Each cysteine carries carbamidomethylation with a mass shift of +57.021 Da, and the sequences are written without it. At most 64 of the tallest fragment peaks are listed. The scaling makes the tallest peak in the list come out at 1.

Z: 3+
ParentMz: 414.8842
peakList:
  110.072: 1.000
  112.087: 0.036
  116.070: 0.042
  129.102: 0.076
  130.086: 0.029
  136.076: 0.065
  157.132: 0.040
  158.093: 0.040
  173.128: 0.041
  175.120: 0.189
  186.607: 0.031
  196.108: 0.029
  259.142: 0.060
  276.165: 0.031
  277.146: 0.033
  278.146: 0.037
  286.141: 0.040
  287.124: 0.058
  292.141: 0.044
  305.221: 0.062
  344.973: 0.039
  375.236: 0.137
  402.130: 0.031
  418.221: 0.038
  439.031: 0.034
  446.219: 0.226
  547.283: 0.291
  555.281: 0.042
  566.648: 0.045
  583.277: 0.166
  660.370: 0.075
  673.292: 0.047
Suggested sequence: RMTGHLGDVTR
Est. probability: 0.99
Lower-ranked matches: n/a
Elemental formula: C50H87N19O16S
Mass error: +0.7 ppm
Share of listed intensity explained: 77%
Bonds covered: 6 of 10
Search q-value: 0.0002
Precursor neutral mass: 1241.631 Da
Residues the ladder does not order: R1-G4, G7-D8
Fragment ions: 110.072 = imm H | 112.087 = imm R-17 | 158.093 = y1-17 | 175.120 = y1 | 259.142 = y2-17 | 276.165 = y2 | 286.141 = LGD internal | 292.141 = b5(2+) | 375.236 = y3 | 418.221 = a4 | 446.219 = b4 | 547.283 = y5 | 555.281 = a5 | 583.277 = b5 | 660.370 = y6

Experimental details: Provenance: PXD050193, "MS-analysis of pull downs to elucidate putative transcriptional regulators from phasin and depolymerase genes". Organism of origin: Cupriavidus necator H16. Promoter pull-down assays with crude protein extracts of a Ralstonia eutropha (Cupriavidus necator) H16-derived PHA copolymer-producing strain were used to find putative transcriptional regulators of the phasin gene phaP1 and the depolymerase genes phaZ3 and phaZ5. Extracts came from the growth phase (24 h, basal PHA) and the PHA-accumulation phase (72 h) on canola oil. Conditions of this sample: strain: Re2058/pCB113 (derived from H16); material: promoter pull-down eluate from crude protein extract; medium: mineral salts medium with canola oil and urea; treatment: promoter DNA pull-down. The digest was prepared with trypsin. Instrument used: Q Exactive HF. Charge deconvolution was applied to those fragments whose charge was readable.